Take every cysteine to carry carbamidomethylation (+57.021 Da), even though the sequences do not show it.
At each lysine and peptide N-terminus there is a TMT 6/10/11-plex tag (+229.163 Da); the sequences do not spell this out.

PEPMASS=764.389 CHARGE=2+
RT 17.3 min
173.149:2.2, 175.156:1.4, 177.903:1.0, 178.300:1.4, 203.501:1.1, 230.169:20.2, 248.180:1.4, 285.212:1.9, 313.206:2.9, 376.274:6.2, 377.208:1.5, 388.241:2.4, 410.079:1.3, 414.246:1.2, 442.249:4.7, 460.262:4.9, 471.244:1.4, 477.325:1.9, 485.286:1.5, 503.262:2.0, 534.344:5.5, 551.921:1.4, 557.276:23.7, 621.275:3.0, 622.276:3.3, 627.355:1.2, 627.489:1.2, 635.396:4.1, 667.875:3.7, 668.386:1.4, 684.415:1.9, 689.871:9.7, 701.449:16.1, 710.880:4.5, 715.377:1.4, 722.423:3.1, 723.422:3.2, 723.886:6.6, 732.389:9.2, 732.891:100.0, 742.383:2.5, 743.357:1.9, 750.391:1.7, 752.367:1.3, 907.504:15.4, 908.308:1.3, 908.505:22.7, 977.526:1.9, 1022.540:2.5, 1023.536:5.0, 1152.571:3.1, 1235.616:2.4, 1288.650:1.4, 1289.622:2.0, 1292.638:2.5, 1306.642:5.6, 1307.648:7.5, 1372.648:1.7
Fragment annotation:
- b3-CH4SO, 557.28
- whole tag, 230.17
- y6, 907.50
- precursor-CH4SO^2+, 732.39
- y1, 376.27
- b2-CH4SO, 442.25
- y4, 723.42
- b3, 621.28
- y7, 1022.54
- y7-NH3^2+, 503.26
- b1, 377.21
Candidate peptides:
#1 M(ox)EDSPTM(ox)VK | high
Modifications: oxidation on M1 and oxidation on M7
Chemical formula: C58[13C]8H112N12[15N]2O22S2
Calculated monoisotopic mass: 1526.7726 Da
Bonds covered: 5 of 8
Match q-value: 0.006
Organism: Mus musculus
Order not shown by the fragments: S4-P5, T6-V8

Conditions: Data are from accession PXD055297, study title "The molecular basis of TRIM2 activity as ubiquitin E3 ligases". Species listed for the study: Homo sapiens and Mus musculus. The sample: method: TMT isobaric labelling, high pH reversed-phase fractionation, nanoLC-MS/MS DDA; fraction: fraction 7. Protein digestion was performed with trypsin. For these spectra the fragmentation method was HCD.